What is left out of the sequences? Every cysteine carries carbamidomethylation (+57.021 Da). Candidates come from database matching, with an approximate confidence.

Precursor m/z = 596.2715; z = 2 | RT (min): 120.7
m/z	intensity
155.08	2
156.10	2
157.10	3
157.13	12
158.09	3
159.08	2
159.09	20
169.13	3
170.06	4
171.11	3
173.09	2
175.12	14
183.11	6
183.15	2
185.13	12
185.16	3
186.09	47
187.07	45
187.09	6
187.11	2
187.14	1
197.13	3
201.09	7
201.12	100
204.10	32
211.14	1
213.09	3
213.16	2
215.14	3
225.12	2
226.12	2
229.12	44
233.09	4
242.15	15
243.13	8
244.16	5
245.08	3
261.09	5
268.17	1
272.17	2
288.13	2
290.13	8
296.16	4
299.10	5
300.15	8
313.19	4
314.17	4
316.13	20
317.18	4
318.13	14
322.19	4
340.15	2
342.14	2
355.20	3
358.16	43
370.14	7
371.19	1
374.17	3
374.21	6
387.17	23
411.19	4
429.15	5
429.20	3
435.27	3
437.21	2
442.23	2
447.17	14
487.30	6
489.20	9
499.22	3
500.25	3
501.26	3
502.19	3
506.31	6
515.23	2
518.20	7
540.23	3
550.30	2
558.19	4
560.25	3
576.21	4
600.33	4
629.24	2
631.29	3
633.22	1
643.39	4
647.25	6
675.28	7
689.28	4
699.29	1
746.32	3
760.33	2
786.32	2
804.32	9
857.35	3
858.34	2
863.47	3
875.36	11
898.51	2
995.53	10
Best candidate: DLEMWEALQG
Confidence: 99%
Mods: none | Formula: C52H78N12O18S | Calculated monoisotopic mass: 1190.5278 Da | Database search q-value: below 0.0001 | Source protein: Metallo-beta-lactamase family protein (SPO0683, Q5LVL7)
Peak assignments: a2 (201.12); y2-H2O (186.09); y2-NH3 (187.07); b2 (229.12); b3 (358.16); y2 (204.10); int. WEA (387.17); int. WE (316.13); imm. W (159.09); int. LQ (242.15); int. MW (318.13); int. EMW (447.17); int. AL (185.13); int. AL-CO (157.13); b7 (875.36); b4 (489.20); b6 (804.32); y3-NH3 (300.15); int. LE (243.13); int. MW-CO (290.13); int. MWEA (518.20); b5 (675.28); int. EA (201.09); int. EM (261.09); y3 (317.18); int. EAL-H2O (296.16); int. EM-CO (233.09); int. ALQ (313.19); int. EAL (314.17); int. EMWE (576.21); int. LE-CO (215.14); b7-H2O (857.35); int. LEM (374.17); int. WEAL (500.25); int. LE-H2O (225.12); b3-H2O (340.15); int. EA-CO (173.09); int. WE-CO (288.13); int. EALQ (442.23); y4-NH3 (371.19)
Looks chimeric with: AGYDFGPVLGYGVLGAAR [z=3] - y1 (175.12); y4 (374.21); y5 (487.30); y7 (643.39); y9 (863.47)

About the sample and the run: Organisms in this study: Alteromonas macleodii and Ruegeria pomeroyi DSS-3. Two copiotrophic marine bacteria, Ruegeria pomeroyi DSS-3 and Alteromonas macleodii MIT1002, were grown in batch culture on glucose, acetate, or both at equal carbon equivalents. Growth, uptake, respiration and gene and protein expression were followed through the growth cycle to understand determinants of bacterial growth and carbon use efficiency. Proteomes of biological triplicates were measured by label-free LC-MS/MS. Proteins were digested with trypsin. Instrument of acquisition: Orbitrap Fusion.